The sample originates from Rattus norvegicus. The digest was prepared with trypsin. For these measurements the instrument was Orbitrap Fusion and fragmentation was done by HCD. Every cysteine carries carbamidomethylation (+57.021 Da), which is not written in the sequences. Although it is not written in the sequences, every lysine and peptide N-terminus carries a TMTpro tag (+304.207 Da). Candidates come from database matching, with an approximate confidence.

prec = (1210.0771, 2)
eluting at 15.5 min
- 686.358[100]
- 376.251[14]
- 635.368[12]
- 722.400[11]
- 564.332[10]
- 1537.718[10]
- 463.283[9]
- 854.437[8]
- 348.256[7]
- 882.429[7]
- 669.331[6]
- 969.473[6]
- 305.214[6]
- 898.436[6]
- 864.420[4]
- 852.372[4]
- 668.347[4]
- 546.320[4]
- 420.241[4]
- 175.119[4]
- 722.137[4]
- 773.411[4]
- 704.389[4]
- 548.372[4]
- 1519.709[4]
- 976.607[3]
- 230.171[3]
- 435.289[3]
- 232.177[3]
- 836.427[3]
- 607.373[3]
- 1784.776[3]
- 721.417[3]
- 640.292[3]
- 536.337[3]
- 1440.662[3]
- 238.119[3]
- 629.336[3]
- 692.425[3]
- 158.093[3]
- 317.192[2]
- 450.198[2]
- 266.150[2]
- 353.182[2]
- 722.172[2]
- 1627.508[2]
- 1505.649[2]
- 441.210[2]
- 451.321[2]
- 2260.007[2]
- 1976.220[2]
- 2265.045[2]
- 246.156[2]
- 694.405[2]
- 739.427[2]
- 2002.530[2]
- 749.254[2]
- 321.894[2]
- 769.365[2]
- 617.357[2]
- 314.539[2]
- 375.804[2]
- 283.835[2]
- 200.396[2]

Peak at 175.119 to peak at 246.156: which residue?
The gap is 71.037, which matches alanine (A), residue mass 71.037.

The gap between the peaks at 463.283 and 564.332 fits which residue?
Gap of 101.049 observed, consistent with residue mass 101.048 for threonine (T).

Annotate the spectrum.
  175.119 y1
  246.156 y2
  317.192 y3
  629.336 y6
  686.358 y7
  898.436 y9
  969.473 y10
  1440.662 y15
  1537.718 y16
  769.365 y16^2
  1784.776 y18
  376.251 b1
  463.283 b2
  564.332 b3
  635.368 b4
  722.400 b5
  882.429 b6
  158.093 y1-NH3
  668.347 y7-H2O
  669.331 y7-NH3
  1519.709 y16-H2O
  546.320 b3-H2O
  617.357 b4-H2O
  704.389 b5-H2O
  864.420 b6-H2O
  348.256 a1
  435.289 a2
  536.337 a3
  607.373 a4
  694.405 a5
  854.437 a6
  266.150 internal PPA
  353.182 internal PPAS
  305.214 intact tag

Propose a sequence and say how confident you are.
ASTASCPPASSEAPDGPTNAAR
Posterior probability: 0.99

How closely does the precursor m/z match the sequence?
The theoretical m/z is 1210.0776, which gives an error of -0.4 ppm.

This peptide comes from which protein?
Membrane-associated phosphatidylinositol transfer protein 1 (Pitpnm1, Q5U2N3), residues 662 to 683.

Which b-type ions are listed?
b1, b2, b3, b4, b5 and b6.